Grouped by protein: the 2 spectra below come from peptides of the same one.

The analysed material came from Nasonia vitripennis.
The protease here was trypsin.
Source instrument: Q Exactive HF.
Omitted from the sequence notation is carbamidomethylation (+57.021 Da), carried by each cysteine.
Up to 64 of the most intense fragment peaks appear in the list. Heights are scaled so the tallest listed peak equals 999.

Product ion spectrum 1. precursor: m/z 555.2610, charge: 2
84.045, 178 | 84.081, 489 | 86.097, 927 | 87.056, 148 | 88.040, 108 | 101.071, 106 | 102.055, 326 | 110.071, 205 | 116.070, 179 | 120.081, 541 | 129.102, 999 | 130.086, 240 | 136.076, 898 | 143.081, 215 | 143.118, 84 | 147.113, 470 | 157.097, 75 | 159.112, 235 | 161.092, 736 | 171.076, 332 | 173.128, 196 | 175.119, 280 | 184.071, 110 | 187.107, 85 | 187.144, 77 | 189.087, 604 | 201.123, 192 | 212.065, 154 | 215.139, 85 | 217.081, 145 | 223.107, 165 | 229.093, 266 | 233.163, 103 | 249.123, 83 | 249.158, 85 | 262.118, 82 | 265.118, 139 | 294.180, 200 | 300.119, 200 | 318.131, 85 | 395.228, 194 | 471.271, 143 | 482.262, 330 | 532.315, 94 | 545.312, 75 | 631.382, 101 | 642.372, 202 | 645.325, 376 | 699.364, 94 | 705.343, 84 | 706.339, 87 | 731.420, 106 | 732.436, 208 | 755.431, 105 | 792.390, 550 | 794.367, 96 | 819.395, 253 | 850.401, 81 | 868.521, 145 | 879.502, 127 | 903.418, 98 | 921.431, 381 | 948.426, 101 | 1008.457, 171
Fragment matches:
- 147.113: y1
- 294.180: y2
- 395.228: y3
- 482.262: y4
- 645.325: y5
- 792.390: y6
- 921.431: y7
- 1008.457: y8
- 189.087: b2
- 318.131: b3
- 129.102: y1-H2O
- 130.086: y1-NH3
- 903.418: y7-H2O
- 171.076: b2-H2O
- 300.119: b3-H2O
- 161.092: a2
- 217.081: int(SE)
- 249.123: int(TF)
- 84.045: imm E-H2O
- 84.081: imm K-NH3
- 102.055: imm E
- 120.081: imm F
- 136.076: imm Y
Best match: TSEFYSTFK, 99%

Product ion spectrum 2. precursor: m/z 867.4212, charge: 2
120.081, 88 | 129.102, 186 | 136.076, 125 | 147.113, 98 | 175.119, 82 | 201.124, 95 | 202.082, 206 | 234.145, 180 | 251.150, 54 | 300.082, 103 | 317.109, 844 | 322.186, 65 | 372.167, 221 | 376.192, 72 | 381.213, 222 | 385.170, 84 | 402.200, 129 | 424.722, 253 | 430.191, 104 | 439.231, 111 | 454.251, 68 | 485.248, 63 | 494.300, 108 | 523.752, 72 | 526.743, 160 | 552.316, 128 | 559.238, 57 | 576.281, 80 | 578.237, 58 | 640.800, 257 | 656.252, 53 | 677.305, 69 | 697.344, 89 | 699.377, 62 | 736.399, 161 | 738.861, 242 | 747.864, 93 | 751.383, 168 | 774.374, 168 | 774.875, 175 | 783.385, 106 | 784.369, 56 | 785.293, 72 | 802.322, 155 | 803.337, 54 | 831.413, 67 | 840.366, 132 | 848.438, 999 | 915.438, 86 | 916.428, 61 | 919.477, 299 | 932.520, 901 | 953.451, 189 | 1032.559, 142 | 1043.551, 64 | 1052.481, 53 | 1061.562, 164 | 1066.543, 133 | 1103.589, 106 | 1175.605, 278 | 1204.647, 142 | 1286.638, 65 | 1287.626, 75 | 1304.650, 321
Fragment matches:
- 147.113: y1
- 234.145: y2
- 381.213: y3
- 494.300: y4
- 736.399: y6
- 932.520: y8
- 1061.562: y9
- 1175.605: y10
- 1304.650: y11
- 202.082: b2
- 317.109: b3
- 430.191: b4
- 559.238: b5
- 802.322: b7
- 129.102: y1-H2O
- 1043.551: y9-H2O
- 1286.638: y11-H2O
- 1287.626: y11-NH3
- 300.082: b3-NH3
- 656.252: b6-NH3
- 785.293: b7-NH3
- 402.200: a4
- 439.231: int(PVNQ)
- 552.316: int(PVNQI)
- 120.081: imm F
Best match: SNDIENEPVNQIFSK, 99%
Likely also present: YSNSDVIIYVGCGER, 2+, precursor 866.40. Ions: y1 175.119, y5 578.237, y6 677.305, y7 840.366, y8 953.451

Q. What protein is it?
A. Uncharacterized protein (A0A7M7IUA6).

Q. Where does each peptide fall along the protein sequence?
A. TSEFYSTFK (90-98), SNDIENEPVNQIFSK (159-173).

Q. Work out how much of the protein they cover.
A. That is 24 of 778 residues, so 3%.